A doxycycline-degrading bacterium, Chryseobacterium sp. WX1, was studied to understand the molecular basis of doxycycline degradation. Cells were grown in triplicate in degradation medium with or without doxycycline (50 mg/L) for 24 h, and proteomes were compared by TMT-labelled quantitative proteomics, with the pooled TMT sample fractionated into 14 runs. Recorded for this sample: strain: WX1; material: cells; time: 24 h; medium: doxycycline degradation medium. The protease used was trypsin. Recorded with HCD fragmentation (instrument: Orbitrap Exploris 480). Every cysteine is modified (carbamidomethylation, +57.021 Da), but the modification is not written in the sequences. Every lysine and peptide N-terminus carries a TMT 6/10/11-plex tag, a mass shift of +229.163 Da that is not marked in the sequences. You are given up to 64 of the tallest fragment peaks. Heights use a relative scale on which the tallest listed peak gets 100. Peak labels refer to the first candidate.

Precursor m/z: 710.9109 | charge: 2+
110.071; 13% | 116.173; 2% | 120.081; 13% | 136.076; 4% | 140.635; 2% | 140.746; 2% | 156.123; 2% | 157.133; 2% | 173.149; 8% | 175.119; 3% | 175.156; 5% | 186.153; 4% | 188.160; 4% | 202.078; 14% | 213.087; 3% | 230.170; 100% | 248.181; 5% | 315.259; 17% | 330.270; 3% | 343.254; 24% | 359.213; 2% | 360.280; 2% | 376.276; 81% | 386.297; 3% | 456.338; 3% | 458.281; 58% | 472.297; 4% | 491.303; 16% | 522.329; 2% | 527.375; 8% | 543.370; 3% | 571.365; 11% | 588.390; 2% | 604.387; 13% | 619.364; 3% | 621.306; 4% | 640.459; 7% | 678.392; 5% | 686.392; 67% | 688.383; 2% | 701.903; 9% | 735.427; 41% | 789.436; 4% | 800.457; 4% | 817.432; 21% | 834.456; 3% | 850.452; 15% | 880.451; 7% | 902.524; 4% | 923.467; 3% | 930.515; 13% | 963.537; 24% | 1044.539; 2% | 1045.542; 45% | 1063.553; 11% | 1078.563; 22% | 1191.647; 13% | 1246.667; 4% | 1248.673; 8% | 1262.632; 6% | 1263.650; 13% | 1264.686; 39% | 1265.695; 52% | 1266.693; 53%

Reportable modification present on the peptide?
None.

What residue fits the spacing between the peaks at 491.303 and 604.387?
gap=113.084; residue=leucine or isoleucine (L/I); residue mass=113.084

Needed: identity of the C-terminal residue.
Lysine, K.

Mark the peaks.
230.170 (tag ion) | 315.259 (a1) | 343.254 (b1) | 359.213 (y4-H2O++) | 376.276 (y1) | 458.281 (b2) | 491.303 (y2) | 543.370 (a3) | 571.365 (b3) | 604.387 (y3) | 686.392 (b4) | 701.903 (prec-H2O++) | 735.427 (y4) | 789.436 (a5) | 817.432 (b5) | 850.452 (y5) | 902.524 (a6) | 930.515 (b6) | 963.537 (y6) | 1045.542 (b7) | 1078.563 (y7)

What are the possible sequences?
LDLDMLDK [very strong, 99%]

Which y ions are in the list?
y1, y2, y3, y4, y5, y6 and y7.

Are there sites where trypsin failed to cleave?
Missed cleavages: none.

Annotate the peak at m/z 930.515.
Peak m/z 930.515 -> b6: the first 6 residues (LDLDML), charge 1+.

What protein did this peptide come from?
Non-homologous end joining protein Ku (ku, A0AAJ1VJG5, Chryseobacterium gambrini), residues 29 to 36; number of other genes with the same peptide: 1.